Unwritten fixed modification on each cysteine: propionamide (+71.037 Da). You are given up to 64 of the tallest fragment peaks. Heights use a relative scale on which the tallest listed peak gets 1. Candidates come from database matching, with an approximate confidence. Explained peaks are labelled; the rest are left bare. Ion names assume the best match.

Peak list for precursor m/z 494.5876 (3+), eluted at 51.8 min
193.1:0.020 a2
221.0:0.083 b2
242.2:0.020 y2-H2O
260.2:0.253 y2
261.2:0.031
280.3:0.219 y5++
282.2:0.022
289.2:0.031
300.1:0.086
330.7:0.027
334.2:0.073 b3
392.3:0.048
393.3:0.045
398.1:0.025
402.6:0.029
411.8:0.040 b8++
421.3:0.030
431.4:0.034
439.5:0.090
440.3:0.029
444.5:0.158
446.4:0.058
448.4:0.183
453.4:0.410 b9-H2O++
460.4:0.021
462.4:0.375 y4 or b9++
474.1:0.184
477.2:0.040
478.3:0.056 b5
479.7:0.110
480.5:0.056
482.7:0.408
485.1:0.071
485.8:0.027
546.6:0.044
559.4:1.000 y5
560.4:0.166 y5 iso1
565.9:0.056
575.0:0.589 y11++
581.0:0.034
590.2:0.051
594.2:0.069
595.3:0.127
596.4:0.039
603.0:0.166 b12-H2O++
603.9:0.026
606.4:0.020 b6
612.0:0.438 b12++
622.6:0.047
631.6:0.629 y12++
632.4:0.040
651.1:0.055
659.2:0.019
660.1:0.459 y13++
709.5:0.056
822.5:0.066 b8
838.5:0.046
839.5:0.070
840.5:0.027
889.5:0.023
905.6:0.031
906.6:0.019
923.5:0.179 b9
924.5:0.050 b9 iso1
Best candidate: YGLGSKDTTPSDIK
How sure: 0.99
Modified residues: none | Formula: C64H104N16O24 | Share of listed intensity explained: 66% | Backbone bonds with an ion: 8 of 13 | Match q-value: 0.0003 | Taxon: Clostridioides difficile | Precursor neutral mass: 1480.741 Da | Residues whose order the peaks leave open: G4-S5, D7-T8, P10-D12, I13-K14

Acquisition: Biological source: Clostridioides difficile 630. Sample details: strain: 630Δerm; material: cells; extract: cytosolic protein fraction; medium: brain heart infusion (BHI) complex medium; time: late exponential phase; internal standard: 15N-labelled cells grown on 15N-CDCM. The digest was prepared with trypsin. Instrument: LTQ Orbitrap Velos; fragmentation: CID. The fragment scans are low resolution (about ±0.5 m/z).